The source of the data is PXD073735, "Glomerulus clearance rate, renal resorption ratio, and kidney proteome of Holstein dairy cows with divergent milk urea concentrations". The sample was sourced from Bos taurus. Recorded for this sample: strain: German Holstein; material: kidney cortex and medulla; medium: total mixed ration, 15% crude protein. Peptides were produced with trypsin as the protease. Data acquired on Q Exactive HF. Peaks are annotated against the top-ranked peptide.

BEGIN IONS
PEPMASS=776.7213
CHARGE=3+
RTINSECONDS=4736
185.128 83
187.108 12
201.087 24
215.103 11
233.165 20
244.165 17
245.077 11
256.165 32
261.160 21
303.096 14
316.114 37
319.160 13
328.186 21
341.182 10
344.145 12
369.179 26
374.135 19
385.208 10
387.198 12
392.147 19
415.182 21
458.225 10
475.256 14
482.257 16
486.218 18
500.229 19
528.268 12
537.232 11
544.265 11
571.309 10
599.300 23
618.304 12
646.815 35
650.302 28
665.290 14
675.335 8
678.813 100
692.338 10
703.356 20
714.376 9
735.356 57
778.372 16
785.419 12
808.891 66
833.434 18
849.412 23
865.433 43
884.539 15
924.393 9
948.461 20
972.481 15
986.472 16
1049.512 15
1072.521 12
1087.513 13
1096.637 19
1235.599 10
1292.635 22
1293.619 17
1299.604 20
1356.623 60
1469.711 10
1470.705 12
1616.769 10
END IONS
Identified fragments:
- y3+ +GDK, 319.160
- y5+ +AM(+15.99), 537.232
- y6+ +Q, 665.290
- y7+ +I, 778.372
- y8+ +A, 849.412
- y9+ +H, 986.472
- y10+ +T, 1087.513
- y10++, 544.265
- y12+ +PD, 1299.604
- y12++, 650.302
- y13+ +G, 1356.623
- y13++, 678.813
- y14+ +I, 1469.711
- y14++, 735.356
- y15+ +F, 1616.769
- y15++, 808.891
- y16++ +I, 865.433
- y18++ +DV, 972.481
- y20++ +AE, 1072.521
- b2+ +LA, 185.128
- b3+ +A, 256.165
- b4+ +E, 385.208
- b5+ +D, 500.229
- b6+ +V, 599.300
- y7-CH4SO+, 714.376
- y8-CH4SO+, 785.419
- y12-CH4SO+, 1235.599
- y12-CH4SO++, 618.304
- y13-CH4SO++, 646.815
- y14-CH4SO++, 703.356
- y16-CH4SO++, 833.434
- a6+, 571.309
- internal DV-CO, 187.108
- internal AE, 201.087
- internal DV, 215.103
- internal IF-CO, 233.165
- internal ED, 245.077
- internal IF, 261.160
- internal AED, 316.114
- internal DVI, 328.186
- internal EDV, 344.145
- internal AEDV, 415.182
- internal DVIF, 475.256
- y14+ 13C, 1470.705
Best match: LAAEDVIFIGPDTHAIQAM(+15.99)GDK (confidence 99%)
PTMs: oxidation on M19
Backbone bonds with an ion: 16 of 21
From protein: Propionyl-CoA carboxylase alpha chain, mitochondrial (PCCA, A0A3Q1LYL5)
Protein positions: 156-177
Protein's organism: Bos taurus